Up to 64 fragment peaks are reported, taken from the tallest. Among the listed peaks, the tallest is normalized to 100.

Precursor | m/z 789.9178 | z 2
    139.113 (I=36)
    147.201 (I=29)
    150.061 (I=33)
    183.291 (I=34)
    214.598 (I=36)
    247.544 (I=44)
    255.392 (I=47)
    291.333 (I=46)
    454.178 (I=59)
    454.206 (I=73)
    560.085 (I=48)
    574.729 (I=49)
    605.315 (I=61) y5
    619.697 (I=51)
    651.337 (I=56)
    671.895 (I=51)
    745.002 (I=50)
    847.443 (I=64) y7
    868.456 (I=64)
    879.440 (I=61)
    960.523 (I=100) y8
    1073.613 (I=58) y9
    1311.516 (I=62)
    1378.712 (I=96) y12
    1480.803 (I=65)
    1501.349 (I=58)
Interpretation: SLSSMILEITDELK, 0.90
Modified residues: none
Formula: C68H119N15O25S
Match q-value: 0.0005
Precursor neutral mass: 1577.821 Da
Residues whose order the peaks leave open: S1-L2, S3-M5, E8-I9, T10-K14

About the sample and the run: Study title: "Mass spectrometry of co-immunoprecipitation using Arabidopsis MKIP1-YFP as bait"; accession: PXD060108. The origin of the sample is Arabidopsis thaliana. The sample: strain: Col-0; extract: anti-YFP co-immunoprecipitate. Proteolysis was carried out with trypsin. Mass spectrometer: Q Exactive. Fragments with a clear isotope pattern were recalculated as singly charged ions.